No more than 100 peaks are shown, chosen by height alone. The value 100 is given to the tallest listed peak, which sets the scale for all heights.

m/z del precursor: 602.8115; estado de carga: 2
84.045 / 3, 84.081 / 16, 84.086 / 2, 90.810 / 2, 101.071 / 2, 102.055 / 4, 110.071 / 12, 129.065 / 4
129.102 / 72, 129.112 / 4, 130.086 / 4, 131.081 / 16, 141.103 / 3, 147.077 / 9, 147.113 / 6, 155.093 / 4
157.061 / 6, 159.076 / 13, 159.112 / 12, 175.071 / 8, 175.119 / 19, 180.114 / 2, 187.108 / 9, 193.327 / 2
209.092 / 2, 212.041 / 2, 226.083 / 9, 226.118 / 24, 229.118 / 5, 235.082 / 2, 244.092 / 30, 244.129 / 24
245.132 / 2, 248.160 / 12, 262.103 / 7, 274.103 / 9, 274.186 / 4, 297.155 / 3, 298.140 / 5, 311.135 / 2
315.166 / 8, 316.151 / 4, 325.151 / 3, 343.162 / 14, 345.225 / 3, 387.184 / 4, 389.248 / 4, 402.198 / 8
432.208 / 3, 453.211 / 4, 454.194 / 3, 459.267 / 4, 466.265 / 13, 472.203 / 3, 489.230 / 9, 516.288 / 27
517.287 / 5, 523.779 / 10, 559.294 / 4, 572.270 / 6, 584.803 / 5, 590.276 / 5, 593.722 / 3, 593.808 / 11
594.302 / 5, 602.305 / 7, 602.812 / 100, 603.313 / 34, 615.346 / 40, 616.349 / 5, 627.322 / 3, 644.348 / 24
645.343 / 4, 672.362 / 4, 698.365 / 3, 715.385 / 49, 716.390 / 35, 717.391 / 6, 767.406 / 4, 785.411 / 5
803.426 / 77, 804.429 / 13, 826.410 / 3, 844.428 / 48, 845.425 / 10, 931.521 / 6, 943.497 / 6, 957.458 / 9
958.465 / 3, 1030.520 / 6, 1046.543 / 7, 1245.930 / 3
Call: SADKSTPELTR (prob. 99%)
Modifications: none
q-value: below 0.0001
Interpreted peaks: 84.045 -> imm. E-H2O, 84.081 -> imm. K-NH3, 102.055 -> imm. E, 129.112 -> imm. R, 131.081 -> a2, 159.076 -> b2, 175.119 -> y1, 274.103 -> b3, 315.166 -> int. ADK, 389.248 -> y3, 402.198 -> b4, 432.208 -> int. DKST, 466.265 -> y8²⁺, 472.203 -> b5-NH3, 489.230 -> b5, 523.779 -> y9²⁺, 559.294 -> y10²⁺, 572.270 -> b6-H2O, 590.276 -> b6, 593.808 -> p-H2O²⁺, 594.302 -> p-NH3²⁺, 602.812 -> p²⁺, 603.313 -> p²⁺ 13C, 615.346 -> y5, 616.349 -> y5 13C, 785.411 -> y7-H2O, 803.426 -> y7, 804.429 -> y7 13C, 931.521 -> y8, 1046.543 -> y9

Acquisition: The specimen is from Arabidopsis thaliana. Cleavage enzyme: trypsin.